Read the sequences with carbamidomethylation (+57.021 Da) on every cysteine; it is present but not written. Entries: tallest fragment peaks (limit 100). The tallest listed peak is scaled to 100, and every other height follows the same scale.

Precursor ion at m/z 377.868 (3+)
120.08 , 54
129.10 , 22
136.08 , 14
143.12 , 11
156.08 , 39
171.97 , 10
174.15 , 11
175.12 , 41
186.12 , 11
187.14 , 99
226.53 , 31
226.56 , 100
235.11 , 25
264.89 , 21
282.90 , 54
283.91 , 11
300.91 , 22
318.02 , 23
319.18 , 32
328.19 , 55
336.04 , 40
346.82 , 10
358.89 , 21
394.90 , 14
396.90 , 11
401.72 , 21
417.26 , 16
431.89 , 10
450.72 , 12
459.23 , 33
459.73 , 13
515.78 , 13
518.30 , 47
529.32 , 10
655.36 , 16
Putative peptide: TLDFHTNKR, probability 0.99
Modified residues: none | Monoisotopic mass: 1130.5833 Da | Cleavages seen: 7 of 8 | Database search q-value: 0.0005 | Measured neutral mass: 1130.582 Da | Cleavage: one end was not made by the enzyme
Peak labels: Imm-F (120.08), y1+ (175.12), a2+ (187.14), y5-H2O++ (319.18), y5++ (328.19), y6++ (401.72), y3+ (417.26), y7-NH3++ (450.72), y7++ (459.23), y8++ (515.78), y4+ (518.30), y5+ (655.36)

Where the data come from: The sample is from Fomitopsis pinicola. The proteins had been digested by trypsin. For these measurements the instrument was Orbitrap Exploris 480.